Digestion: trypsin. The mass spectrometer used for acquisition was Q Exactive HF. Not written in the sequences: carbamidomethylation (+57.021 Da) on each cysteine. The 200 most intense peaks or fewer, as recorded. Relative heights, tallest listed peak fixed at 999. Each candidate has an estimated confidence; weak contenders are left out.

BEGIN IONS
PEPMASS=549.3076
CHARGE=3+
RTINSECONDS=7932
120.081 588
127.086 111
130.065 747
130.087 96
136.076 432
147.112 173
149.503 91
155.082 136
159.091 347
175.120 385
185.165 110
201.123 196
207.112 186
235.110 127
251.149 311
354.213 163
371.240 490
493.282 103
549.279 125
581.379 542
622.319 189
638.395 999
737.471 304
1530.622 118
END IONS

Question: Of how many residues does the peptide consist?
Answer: 14 residues in total.

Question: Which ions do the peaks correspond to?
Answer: y1 = 175.120 | y3 = 371.240 | y5 = 581.379 | y6 = 638.395 | y7 = 737.471 | b2 = 251.149 | b4 = 493.282 | b5 = 622.319 | y3-NH3 = 354.213 | internal-GP-CO = 127.086 | internal-GP = 155.082 | internal-TV = 201.123 | immonium W = 159.091

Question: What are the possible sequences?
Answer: HLELEWTVGPIPVR
Confidence: 99%

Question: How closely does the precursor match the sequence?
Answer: We calculate m/z 549.3069, so the error is +1.3 ppm.

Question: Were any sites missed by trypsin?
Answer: It has none.

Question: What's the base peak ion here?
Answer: The ion observed at m/z 638.395 is y6. It represents the last 6 residues (GPIPVR), charge 1+.

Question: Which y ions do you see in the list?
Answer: y1, y3, y5, y6 and y7.